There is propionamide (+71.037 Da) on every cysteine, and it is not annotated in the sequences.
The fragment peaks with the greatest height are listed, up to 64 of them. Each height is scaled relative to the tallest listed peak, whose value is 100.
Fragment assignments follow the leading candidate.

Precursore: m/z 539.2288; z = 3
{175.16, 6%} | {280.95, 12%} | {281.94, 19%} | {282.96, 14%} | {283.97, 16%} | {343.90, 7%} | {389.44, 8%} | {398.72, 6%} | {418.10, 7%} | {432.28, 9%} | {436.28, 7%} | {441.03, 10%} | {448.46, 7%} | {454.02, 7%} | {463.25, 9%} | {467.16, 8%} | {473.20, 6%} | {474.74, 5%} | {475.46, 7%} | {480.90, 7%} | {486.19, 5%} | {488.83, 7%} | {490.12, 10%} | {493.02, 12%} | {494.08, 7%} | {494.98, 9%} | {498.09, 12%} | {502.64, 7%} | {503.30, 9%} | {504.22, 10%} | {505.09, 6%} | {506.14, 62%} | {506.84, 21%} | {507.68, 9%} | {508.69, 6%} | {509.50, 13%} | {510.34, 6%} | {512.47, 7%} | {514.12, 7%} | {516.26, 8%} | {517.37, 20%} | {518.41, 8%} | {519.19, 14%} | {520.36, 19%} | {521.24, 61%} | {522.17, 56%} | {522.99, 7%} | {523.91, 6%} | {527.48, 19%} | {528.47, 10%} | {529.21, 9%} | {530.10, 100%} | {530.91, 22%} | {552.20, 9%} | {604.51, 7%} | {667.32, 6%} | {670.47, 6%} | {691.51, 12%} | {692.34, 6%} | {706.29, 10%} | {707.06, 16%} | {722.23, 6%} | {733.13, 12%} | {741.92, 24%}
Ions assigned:
691.51  y7+
475.46  y9++ +EE
552.20  b5+
667.32  b6+ +D
463.25  b8++ +EE
506.84  b9++ +S
706.29  b13++
741.92  b14++ +A
516.26  y5-NH3+
692.34  y7+ isotope
Call: HSPTEDEESAKAEAD
Assignment confidence: tentative, 50%
Alternatives: something else - tentative, 50%
Observed mass: 1614.665 Da

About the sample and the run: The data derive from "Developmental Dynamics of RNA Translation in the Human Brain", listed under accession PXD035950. The sample was taken from Homo sapiens. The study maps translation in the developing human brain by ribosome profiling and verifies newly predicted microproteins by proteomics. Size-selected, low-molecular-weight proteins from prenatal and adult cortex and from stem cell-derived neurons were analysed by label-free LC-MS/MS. Recorded for this sample: material: neurons. Protease: trypsin. MS2 spectra: CID, acquired on LTQ Orbitrap Velos. MS2 resolution: low (0.5 m/z tolerance).